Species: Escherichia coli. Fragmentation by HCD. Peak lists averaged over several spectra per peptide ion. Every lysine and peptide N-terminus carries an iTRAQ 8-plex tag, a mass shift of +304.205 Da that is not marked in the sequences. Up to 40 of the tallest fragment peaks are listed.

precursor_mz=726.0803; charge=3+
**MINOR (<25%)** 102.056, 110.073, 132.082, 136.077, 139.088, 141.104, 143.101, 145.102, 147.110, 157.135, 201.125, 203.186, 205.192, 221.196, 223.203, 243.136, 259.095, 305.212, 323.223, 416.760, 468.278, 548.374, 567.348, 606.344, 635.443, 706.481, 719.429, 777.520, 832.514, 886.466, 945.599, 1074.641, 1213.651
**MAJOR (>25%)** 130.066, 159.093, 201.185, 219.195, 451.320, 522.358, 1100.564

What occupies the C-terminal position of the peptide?
Lysine, symbol K.

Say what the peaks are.
* 451.320 = y1 +K
* 522.358 = y2 +A
* 635.443 = y3 +I
* 706.481 = y4 +A
* 777.520 = y5 +A
* 468.278 = b1 +Y
* 567.348 = b2 +V
* 886.466 = b5 +GFD
* 1100.564 = b7 +VD
* 1213.651 = b8 +L
* 136.077 = imm. Y
* 159.093 = imm. W
* 305.212 = cleaved tag

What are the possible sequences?
#1 YVGFDVDLWAAIAK, probability 0.99

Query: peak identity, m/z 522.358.
That peak, m/z 522.358, is y2: the last 2 residues (AK), charge 1+.

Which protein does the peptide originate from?
Glutamine-binding periplasmic protein (glnH, P0AEQ3), residues 46 to 59.

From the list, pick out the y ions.
y1, y2, y3, y4 and y5.

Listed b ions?
b1, b2, b5, b7 and b8.